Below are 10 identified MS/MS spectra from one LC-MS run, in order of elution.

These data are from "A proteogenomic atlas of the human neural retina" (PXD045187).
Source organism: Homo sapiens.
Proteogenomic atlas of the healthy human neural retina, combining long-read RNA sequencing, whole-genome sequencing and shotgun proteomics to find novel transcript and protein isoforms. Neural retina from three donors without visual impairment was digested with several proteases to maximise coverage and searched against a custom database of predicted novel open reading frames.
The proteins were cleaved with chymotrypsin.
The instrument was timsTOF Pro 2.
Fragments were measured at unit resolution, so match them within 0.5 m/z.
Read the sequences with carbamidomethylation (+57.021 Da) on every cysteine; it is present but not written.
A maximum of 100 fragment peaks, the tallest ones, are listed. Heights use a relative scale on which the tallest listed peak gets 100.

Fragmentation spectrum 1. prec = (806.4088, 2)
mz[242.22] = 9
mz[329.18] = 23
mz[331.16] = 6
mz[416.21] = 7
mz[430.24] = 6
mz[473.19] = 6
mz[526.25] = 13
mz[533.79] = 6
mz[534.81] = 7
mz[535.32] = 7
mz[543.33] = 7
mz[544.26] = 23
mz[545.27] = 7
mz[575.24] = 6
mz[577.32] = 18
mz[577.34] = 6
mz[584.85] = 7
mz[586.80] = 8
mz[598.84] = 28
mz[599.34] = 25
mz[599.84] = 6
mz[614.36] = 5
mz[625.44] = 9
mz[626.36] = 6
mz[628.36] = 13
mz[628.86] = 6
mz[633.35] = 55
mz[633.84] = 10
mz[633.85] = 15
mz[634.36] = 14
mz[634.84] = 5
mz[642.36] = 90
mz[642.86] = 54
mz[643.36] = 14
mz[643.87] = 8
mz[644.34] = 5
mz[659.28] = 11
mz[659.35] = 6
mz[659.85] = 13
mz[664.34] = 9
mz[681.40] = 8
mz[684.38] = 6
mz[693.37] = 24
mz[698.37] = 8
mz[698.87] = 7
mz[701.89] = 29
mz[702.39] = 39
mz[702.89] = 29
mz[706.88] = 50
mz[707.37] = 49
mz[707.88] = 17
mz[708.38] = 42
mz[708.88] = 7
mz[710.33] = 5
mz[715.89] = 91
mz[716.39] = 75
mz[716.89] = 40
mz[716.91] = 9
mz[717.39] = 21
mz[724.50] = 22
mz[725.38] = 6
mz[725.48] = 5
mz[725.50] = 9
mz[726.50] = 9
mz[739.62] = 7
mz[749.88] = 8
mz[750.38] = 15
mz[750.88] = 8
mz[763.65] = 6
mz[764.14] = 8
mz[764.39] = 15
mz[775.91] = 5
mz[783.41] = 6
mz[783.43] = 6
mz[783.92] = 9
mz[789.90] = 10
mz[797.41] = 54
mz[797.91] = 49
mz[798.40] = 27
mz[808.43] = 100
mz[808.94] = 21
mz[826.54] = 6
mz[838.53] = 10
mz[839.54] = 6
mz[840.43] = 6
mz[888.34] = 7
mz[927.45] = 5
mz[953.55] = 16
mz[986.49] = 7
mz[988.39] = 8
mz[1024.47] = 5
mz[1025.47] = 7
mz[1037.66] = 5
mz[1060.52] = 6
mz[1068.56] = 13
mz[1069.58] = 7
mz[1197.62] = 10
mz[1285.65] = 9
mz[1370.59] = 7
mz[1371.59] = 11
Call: IKGGRIVNDDQSFY - very strong, 99%
Mods: none | Formula: C71H110N20O23 | Protein's organism: Homo sapiens | Measured neutral mass: 1610.803 Da
Labelled peaks:
329.18 y2
416.21 y3
544.26 y4
659.28 y5
888.34 y7
628.86 y10²⁺
1370.59 y12
749.88 y13²⁺
242.22 b2
625.44 b6
724.50 b7
838.53 b8
953.55 b9
1068.56 b10
598.84 b11²⁺
715.89 b13²⁺
526.25 y4-H2O
642.36 b12²⁺ or y5-NH3
797.41 precursor-H2O²⁺
545.27 y4 M+1
725.38 b7 M+1
839.54 b8 M+1
1069.58 b10 M+1

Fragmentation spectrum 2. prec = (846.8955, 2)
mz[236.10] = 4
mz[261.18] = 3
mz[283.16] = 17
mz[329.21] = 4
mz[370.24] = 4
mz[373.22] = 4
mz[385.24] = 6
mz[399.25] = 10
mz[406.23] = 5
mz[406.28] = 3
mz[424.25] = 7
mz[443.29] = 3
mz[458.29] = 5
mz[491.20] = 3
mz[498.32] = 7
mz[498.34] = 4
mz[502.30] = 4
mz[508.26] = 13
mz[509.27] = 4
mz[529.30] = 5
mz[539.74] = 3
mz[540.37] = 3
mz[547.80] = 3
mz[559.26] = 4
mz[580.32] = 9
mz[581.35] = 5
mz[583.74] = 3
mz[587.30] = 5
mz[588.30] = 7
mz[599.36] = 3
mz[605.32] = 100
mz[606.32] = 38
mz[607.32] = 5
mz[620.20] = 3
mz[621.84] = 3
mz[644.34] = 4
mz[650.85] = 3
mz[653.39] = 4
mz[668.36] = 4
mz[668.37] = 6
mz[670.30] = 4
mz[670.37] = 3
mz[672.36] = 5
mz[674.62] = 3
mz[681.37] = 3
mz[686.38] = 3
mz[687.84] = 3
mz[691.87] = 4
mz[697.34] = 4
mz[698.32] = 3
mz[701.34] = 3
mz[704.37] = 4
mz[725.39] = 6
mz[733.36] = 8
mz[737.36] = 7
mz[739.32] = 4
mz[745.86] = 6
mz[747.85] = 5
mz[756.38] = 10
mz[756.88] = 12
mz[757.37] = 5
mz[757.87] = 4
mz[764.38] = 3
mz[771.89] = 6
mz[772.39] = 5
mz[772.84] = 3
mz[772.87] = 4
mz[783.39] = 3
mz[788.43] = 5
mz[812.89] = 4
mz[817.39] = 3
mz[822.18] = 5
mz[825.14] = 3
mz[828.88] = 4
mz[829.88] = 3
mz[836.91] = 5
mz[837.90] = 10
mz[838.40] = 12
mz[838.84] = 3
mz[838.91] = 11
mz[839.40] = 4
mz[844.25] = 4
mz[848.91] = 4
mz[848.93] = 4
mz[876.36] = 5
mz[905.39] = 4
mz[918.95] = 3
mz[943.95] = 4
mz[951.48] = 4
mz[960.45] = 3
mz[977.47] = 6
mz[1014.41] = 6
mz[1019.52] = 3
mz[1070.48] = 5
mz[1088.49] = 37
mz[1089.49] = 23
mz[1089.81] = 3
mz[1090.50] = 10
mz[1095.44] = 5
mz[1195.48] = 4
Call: VIGEVTSGGCQPPQTY - very strong, 99%
Mods: only the fixed ones | Formula: C72H113N19O26S | Protein's organism: Homo sapiens | Measured neutral mass: 1691.776 Da
Labelled peaks:
283.16 y2
508.26 y4
605.32 y5
733.36 y6
1195.48 y11
399.25 b4
498.32 b5
599.36 b6
686.38 b7
960.45 b10
1088.49 b11
491.20 y4-NH3
587.30 y5-H2O
588.30 y5-NH3
876.36 y7-NH3
668.37 b7-H2O
725.39 b8-H2O
1070.48 b11-H2O
837.90 precursor-H2O²⁺
509.27 y4 M+1
606.32 y5 M+1
1089.49 b11 M+1

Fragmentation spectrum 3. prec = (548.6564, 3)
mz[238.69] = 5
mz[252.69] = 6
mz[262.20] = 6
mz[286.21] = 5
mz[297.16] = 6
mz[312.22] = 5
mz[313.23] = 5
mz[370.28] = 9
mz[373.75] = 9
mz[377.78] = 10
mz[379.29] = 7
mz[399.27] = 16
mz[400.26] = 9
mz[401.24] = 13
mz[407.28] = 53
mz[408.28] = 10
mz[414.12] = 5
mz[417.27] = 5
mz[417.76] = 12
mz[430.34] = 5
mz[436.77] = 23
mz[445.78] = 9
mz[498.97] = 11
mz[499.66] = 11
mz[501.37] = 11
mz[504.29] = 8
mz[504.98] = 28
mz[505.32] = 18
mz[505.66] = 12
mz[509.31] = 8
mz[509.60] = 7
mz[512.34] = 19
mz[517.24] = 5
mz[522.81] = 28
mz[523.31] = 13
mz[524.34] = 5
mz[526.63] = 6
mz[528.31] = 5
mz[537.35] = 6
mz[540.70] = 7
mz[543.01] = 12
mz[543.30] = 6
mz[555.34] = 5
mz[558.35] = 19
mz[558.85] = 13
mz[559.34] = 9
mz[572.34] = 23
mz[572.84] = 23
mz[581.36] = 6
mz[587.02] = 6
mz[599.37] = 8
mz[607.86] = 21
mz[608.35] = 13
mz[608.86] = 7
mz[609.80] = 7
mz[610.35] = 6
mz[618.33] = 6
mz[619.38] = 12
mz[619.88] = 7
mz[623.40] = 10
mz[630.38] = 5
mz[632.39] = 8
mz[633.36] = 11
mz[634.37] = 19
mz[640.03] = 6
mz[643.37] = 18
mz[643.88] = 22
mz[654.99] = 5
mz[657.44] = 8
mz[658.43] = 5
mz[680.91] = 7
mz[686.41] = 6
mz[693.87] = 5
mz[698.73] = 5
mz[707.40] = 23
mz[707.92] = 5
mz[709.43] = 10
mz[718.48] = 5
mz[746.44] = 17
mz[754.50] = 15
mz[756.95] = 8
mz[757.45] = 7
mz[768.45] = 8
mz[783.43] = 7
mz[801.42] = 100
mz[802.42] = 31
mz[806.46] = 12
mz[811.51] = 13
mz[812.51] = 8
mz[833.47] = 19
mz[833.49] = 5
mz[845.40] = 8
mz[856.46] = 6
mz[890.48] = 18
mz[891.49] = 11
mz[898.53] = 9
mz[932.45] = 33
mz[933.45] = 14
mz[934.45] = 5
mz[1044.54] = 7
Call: RLHPELSGPGVAAKVL - very strong, 99%
Mods: none | Formula: C74H126N22O20 | Protein's organism: Homo sapiens | Measured neutral mass: 1642.947 Da
Labelled peaks:
430.34 y4
501.37 y5
657.44 y7
754.50 y8
377.78 y8²⁺
811.51 y9
898.53 y10
619.38 y13²⁺
407.28 b3
504.29 b4
633.36 b5
746.44 b6
373.75 b6²⁺
833.47 b7
890.48 b8
445.78 b8²⁺
1044.54 b10
522.81 b10²⁺
572.34 b11²⁺
607.86 b12²⁺
643.37 b13²⁺
707.40 b14²⁺
756.95 b15²⁺
436.77 b8-H2O²⁺
634.37 b13-H2O²⁺
379.29 a3
408.28 b3 M+1
812.51 y9 M+1
891.49 b8 M+1

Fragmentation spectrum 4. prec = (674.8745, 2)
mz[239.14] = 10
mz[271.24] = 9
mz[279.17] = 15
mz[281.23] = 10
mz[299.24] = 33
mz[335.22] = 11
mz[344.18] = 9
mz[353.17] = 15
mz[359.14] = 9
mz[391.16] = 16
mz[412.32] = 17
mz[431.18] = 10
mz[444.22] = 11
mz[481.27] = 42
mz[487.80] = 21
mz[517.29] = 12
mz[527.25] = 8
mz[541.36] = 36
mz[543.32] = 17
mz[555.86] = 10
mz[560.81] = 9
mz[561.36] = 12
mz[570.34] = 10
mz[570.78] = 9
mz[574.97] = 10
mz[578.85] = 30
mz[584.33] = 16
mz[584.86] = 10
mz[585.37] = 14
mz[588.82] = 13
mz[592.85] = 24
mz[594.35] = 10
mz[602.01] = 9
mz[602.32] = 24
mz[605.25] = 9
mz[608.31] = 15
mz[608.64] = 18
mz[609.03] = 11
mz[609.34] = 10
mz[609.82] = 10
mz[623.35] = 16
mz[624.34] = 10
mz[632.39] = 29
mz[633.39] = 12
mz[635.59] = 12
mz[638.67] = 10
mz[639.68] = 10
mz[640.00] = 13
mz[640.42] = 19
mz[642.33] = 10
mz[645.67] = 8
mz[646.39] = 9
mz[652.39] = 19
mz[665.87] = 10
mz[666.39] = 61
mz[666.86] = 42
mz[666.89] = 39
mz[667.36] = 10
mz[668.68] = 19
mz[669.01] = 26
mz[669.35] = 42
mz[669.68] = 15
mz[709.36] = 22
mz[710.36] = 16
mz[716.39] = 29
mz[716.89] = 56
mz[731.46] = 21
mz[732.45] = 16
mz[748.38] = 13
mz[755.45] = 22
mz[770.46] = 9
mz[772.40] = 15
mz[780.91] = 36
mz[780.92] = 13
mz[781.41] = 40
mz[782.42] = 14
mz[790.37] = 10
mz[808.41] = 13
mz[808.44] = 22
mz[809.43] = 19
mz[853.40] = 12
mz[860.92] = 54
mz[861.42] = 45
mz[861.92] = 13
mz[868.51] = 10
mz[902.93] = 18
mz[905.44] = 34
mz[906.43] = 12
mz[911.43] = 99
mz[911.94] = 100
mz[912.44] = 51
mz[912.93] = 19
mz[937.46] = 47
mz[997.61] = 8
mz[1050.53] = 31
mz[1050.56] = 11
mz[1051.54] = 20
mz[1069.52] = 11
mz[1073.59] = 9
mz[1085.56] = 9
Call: GKILEVDLKNGY - very strong, 99%
Mods: none | Formula: C61H101N15O19 | Protein's organism: Homo sapiens | Measured neutral mass: 1347.734 Da
Labelled peaks:
239.14 y2
353.17 y3
481.27 y4
594.35 y5
709.36 y6
808.44 y7
937.46 y8
1050.53 y9
299.24 b3
412.32 b4
541.36 b5
640.42 b6
755.45 b7
868.51 b8
281.23 b3-H2O
623.35 b6-NH3
271.24 a3
665.87 precursor-H2O²⁺
666.86 precursor-NH3²⁺

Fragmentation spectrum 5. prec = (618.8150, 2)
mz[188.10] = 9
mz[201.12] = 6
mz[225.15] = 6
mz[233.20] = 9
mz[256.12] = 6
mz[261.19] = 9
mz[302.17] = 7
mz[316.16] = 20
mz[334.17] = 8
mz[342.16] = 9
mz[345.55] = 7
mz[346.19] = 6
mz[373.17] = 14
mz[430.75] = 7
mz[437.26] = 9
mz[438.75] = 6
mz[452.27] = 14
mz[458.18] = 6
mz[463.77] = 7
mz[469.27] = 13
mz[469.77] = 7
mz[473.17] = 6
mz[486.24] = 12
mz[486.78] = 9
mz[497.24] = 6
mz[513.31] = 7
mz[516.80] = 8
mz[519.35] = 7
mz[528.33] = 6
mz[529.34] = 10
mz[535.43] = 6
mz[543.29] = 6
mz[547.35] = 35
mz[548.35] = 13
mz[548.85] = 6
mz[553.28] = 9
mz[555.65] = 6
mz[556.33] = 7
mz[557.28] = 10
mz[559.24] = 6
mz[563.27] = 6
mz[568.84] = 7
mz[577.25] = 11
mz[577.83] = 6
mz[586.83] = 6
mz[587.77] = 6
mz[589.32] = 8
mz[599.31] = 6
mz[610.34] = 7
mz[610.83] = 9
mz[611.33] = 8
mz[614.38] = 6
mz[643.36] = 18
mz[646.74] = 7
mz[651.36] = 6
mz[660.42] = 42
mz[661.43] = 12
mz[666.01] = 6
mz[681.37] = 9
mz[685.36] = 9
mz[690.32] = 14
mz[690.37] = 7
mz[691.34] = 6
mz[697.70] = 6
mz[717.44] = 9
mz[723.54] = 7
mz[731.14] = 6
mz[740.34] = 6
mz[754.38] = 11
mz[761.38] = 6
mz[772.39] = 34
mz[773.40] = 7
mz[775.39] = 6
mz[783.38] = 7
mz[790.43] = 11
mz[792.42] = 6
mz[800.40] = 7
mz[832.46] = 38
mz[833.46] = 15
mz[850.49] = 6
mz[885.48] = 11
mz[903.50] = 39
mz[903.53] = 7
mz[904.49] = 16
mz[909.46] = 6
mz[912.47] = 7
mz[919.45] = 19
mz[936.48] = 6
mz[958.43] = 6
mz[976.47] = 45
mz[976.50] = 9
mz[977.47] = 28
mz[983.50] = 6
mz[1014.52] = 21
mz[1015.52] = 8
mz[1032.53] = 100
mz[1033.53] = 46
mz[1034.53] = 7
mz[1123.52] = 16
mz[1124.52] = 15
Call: IFSKAIGDAEW - very strong, 99%
Mods: none | Formula: C58H85N13O17 | Protein's organism: Homo sapiens | Measured neutral mass: 1235.615 Da
Labelled peaks:
334.17 y2
577.25 y5
690.32 y6
761.38 y7
976.47 y9
1123.52 y10
261.19 b2
547.35 b5
660.42 b6
717.44 b7
832.46 b8
903.50 b9
452.27 b9²⁺
1032.53 b10
188.10 y1-NH3
316.16 y2-H2O
559.24 y5-H2O
958.43 y9-H2O
529.34 b5-H2O
643.36 b6-NH3
885.48 b9-H2O
1014.52 b10-H2O
233.20 a2
519.35 a5
548.35 b5 M+1
661.43 b6 M+1
833.46 b8 M+1
1033.53 b10 M+1

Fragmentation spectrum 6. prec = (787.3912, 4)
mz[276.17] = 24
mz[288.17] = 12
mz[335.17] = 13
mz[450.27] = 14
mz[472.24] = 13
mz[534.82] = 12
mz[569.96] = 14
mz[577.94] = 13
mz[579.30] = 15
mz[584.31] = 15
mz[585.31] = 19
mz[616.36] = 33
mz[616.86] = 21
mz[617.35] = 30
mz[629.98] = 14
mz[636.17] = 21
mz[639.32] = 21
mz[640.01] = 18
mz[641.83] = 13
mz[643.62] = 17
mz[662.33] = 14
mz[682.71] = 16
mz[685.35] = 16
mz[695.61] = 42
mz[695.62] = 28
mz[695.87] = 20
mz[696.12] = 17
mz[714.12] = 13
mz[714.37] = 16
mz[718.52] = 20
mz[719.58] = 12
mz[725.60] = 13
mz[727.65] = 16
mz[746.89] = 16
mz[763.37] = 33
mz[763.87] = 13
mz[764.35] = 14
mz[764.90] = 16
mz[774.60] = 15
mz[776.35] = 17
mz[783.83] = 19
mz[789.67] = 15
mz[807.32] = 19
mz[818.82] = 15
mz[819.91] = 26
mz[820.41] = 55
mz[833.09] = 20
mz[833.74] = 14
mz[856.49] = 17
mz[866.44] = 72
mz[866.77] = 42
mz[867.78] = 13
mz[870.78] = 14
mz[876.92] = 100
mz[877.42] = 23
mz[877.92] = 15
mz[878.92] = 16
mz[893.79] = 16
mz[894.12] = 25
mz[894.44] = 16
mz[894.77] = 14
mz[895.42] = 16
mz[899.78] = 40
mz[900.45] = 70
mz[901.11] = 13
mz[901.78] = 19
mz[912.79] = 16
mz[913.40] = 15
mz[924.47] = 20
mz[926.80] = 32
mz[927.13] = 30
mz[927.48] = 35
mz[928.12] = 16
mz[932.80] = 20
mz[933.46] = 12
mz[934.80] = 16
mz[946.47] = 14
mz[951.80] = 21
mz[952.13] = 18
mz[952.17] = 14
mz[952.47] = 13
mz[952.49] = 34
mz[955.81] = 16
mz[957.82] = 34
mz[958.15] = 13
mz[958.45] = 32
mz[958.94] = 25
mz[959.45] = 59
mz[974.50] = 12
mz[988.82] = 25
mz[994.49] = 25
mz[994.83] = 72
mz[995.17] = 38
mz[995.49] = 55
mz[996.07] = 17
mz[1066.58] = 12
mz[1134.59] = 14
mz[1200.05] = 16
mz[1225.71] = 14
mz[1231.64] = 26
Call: AGDVHIVRGDFDENLNYPEQKVVTVGQF - very strong, 99%
Mods: none | Formula: C140H212N38O45 | Protein's organism: Homo sapiens | Measured neutral mass: 3145.536 Da
Labelled peaks:
450.27 y4
877.42 y8
1134.59 y10
1231.64 y11
616.36 y11²⁺
584.31 b11²⁺
641.83 b12²⁺
763.37 b14²⁺
819.91 b15²⁺
876.92 b16²⁺
958.45 b17²⁺
866.44 b23³⁺
994.83 b27³⁺
276.17 y2-H2O

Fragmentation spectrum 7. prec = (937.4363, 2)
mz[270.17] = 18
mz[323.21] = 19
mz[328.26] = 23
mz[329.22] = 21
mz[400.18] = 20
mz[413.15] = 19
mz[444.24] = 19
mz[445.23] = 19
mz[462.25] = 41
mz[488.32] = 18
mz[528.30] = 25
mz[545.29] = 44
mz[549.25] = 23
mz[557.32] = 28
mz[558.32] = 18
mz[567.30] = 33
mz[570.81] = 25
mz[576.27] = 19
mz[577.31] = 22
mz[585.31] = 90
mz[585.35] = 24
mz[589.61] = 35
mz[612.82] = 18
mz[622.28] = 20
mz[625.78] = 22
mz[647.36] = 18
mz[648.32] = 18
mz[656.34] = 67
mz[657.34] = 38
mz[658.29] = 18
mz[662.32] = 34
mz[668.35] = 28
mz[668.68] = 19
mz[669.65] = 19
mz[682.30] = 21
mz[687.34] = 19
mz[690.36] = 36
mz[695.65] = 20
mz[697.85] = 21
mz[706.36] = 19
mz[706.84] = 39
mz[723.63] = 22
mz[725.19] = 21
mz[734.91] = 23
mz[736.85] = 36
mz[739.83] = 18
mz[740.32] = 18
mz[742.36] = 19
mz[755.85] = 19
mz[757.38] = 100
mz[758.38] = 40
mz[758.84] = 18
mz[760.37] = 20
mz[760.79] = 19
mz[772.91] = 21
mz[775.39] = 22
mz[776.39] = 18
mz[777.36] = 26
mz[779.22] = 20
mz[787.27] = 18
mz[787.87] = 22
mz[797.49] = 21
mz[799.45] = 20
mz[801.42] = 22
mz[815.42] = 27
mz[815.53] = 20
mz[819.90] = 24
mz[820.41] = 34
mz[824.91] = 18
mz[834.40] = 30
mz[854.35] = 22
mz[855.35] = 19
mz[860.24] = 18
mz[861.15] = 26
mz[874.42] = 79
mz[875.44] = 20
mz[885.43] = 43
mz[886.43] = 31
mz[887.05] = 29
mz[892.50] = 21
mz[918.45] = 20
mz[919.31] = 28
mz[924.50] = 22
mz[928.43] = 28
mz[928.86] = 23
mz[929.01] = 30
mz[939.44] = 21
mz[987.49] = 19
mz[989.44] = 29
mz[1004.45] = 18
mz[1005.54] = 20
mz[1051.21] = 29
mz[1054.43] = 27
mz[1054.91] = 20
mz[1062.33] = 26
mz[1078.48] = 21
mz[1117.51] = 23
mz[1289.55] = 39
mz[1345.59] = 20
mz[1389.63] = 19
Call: AAEDVVATGADPSDLESGGL - strong, 90%
Mods: none | Formula: C77H124N20O34 | Protein's organism: Homo sapiens | Measured neutral mass: 1872.858 Da
Labelled peaks:
462.25 y5
690.36 y7
777.36 y8
874.42 y9
989.44 y10
1117.51 y12
1289.55 y14
585.31 b6
656.34 b7
757.38 b8
885.43 b10
444.24 y5-H2O
567.30 b6-H2O
557.32 a6 or y6-H2O
928.43 precursor-H2O²⁺
657.34 b7 M+1
758.38 b8 M+1
875.44 y9 M+1
886.43 b10 M+1

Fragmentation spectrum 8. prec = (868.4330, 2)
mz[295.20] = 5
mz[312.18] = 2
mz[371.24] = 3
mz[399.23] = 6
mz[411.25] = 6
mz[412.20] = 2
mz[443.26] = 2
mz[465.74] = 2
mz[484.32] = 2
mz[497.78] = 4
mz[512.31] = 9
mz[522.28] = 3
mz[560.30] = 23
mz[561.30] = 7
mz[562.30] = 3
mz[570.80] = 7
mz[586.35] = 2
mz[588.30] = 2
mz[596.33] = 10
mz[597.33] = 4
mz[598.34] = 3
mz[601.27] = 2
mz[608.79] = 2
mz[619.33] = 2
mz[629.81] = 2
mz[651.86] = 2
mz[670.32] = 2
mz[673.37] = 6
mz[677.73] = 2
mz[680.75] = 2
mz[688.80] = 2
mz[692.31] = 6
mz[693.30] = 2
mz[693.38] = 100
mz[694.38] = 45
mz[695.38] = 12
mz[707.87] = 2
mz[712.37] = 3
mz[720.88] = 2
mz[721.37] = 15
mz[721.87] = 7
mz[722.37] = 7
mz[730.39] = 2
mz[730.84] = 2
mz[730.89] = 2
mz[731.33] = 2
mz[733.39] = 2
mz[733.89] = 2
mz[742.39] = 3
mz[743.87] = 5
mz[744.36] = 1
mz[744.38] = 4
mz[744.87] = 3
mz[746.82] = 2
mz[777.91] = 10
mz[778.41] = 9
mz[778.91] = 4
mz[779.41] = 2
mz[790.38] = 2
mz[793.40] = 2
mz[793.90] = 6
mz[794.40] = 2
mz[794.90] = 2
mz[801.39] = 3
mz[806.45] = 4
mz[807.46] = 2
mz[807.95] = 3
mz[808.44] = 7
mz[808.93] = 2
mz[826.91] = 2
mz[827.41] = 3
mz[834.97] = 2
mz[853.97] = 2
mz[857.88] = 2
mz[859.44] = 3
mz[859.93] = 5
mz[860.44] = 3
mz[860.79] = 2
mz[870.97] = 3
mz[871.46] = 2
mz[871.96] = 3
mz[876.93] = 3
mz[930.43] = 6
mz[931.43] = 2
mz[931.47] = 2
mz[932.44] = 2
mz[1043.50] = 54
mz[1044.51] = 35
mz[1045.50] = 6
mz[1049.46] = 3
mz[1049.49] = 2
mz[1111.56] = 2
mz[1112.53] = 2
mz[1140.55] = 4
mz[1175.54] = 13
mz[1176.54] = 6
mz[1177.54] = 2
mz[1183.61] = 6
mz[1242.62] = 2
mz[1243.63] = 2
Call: ASAREASQELPPGFLY - very strong, 99%
Mods: none | Formula: C78H118N20O25 | Protein's organism: Homo sapiens | Measured neutral mass: 1734.851 Da
Labelled peaks:
295.20 y2
596.33 y5
693.38 y6
806.45 y7
586.35 b6
673.37 b7
801.39 b8
930.43 b9
1043.50 b10
1140.55 b11
721.37 b14²⁺
777.91 b15²⁺
597.33 y5 M+1
694.38 y6 M+1
807.46 y7 M+1
931.43 b9 M+1
1044.51 b10 M+1

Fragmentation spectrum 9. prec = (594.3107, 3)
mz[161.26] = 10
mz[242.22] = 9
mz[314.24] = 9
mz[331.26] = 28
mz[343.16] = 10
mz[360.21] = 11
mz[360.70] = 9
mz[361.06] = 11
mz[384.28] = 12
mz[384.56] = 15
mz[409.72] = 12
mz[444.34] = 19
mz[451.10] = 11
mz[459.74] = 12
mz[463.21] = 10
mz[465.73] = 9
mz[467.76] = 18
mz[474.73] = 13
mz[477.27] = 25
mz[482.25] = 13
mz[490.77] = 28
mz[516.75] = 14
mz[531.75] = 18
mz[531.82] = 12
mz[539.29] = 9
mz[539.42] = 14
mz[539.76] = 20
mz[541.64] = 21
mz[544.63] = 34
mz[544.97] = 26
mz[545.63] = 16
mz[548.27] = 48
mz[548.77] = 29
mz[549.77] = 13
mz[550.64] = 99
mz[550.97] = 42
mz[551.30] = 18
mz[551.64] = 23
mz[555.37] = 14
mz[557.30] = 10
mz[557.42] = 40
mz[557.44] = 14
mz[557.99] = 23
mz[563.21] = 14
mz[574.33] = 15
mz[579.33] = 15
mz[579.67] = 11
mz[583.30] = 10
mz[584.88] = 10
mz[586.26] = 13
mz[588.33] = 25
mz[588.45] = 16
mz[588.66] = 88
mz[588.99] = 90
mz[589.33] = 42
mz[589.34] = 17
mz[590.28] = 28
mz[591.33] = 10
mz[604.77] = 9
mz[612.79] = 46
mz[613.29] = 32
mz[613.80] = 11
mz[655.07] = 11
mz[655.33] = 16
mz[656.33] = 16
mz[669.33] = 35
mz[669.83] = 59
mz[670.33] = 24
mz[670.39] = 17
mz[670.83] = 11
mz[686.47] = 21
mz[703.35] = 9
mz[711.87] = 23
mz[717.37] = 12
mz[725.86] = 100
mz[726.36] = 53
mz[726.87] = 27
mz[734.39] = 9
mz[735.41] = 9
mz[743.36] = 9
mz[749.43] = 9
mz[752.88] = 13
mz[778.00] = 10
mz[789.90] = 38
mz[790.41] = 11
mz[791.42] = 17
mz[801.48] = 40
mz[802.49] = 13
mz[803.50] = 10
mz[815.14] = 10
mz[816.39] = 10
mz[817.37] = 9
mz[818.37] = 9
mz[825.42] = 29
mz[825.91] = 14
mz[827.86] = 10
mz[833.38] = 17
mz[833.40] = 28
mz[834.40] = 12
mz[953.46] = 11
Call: KMRSSENFDELLKAL - very strong, 99%
Mods: none | Formula: C77H129N21O25S | Protein's organism: Homo sapiens | Measured neutral mass: 1779.910 Da
Labelled peaks:
331.26 y3
444.34 y4
557.42 y5
686.47 y6
801.48 y7
474.73 y8²⁺
531.82 y9²⁺
833.40 b7
490.77 b8²⁺
548.27 b9²⁺
612.79 b10²⁺
669.33 b11²⁺
725.86 b12²⁺
789.90 b13²⁺
825.42 b14²⁺
550.64 b14³⁺
314.24 y3-NH3
539.42 y5-H2O or b9-H2O²⁺
588.66 precursor-H2O³⁺
802.49 y7 M+1
834.40 b7 M+1

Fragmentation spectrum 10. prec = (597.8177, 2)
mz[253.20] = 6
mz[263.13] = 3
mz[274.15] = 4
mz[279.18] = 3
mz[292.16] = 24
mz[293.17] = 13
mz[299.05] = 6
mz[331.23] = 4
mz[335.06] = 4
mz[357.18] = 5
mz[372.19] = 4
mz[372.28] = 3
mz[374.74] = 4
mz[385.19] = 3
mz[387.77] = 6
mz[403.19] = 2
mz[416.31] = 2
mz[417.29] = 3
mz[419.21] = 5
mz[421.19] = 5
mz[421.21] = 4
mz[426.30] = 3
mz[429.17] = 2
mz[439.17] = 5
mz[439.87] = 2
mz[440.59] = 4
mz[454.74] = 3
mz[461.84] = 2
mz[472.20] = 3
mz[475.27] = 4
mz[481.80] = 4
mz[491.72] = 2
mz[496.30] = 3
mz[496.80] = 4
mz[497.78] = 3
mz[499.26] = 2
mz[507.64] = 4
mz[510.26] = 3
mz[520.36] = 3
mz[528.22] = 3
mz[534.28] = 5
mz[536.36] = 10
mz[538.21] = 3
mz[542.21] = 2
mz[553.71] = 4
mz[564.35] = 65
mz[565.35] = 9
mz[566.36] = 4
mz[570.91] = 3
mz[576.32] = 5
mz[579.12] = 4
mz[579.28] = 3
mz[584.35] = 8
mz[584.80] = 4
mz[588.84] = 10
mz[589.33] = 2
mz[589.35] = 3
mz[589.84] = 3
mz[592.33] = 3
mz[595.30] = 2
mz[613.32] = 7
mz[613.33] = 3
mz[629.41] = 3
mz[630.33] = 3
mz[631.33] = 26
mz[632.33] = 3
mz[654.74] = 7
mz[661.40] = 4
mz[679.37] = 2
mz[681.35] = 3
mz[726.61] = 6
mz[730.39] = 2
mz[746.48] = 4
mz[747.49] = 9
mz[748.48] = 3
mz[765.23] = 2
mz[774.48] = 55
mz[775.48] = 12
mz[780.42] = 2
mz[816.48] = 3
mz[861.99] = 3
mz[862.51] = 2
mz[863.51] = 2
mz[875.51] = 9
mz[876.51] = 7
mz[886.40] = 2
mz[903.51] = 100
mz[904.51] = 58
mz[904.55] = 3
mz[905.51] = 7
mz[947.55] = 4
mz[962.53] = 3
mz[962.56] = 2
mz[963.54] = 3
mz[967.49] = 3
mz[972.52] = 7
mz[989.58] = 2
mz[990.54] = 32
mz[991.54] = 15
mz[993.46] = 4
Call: IRFFPLESW - very strong, 99%
Mods: none | Formula: C60H83N13O13 | Protein's organism: Homo sapiens | Measured neutral mass: 1193.621 Da
Labelled peaks:
292.16 y2
421.19 y3
534.28 y4
631.33 y5
417.29 b3
564.35 b4
661.40 b5
774.48 b6
903.51 b7
990.54 b8
403.19 y3-H2O
613.32 y5-H2O
253.20 b2-NH3
972.52 b8-H2O
536.36 a4
875.51 a7
588.84 precursor-H2O²⁺
565.35 b4 M+1
632.33 y5 M+1
775.48 b6 M+1
904.51 b7 M+1
991.54 b8 M+1